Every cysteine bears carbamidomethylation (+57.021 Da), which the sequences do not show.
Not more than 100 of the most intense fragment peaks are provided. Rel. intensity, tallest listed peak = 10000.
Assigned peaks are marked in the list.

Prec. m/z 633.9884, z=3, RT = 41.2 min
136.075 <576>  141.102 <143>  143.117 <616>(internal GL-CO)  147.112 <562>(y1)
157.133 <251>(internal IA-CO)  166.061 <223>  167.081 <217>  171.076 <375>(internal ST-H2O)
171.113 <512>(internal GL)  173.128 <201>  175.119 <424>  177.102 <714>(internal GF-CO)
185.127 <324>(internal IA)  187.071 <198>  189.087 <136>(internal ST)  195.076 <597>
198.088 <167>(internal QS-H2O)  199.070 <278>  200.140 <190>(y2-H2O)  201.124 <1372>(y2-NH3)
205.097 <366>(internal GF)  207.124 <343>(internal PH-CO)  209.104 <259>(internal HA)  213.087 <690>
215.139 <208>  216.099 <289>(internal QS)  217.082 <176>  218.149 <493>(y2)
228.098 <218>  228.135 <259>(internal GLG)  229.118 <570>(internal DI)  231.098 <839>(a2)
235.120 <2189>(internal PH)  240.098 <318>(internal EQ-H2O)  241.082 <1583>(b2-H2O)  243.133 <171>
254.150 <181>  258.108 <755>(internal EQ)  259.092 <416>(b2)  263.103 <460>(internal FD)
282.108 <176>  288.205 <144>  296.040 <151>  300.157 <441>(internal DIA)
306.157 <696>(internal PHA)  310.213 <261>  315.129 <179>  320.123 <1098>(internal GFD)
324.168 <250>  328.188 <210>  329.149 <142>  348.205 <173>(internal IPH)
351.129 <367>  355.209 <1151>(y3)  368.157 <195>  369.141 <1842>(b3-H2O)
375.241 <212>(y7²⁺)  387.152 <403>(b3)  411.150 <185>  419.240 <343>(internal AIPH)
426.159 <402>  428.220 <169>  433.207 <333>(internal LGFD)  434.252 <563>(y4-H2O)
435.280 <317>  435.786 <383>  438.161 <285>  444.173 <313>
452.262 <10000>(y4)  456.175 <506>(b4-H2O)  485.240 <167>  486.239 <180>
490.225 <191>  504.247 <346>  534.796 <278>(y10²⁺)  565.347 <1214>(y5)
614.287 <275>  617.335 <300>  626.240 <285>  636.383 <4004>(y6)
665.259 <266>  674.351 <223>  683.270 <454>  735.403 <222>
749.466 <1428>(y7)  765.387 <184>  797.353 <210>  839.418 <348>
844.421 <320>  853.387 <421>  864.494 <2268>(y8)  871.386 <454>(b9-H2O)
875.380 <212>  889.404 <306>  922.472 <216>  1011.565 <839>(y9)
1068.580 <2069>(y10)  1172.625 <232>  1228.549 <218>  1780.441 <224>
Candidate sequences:
1. EEQSSTGLGFDIAIPHAK (99%)
Formula: C83H130N22O29 | Precursor error: +3.1 ppm | Explained intensity: 76% | Cleavages seen: 12 of 17 | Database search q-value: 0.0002 | Protein: PTS system fructose-specific EIIABC component (fruA, B0MEG1) | Location: 52-69

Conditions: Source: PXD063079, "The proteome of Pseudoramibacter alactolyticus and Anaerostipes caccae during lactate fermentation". The study covers Anaerostipes caccae and Pseudoramibacter alactolyticus. Conditions of this sample: material: cells; time: mid-exponential phase. Cleaved with trypsin. Data were collected with HCD fragmentation on Q Exactive.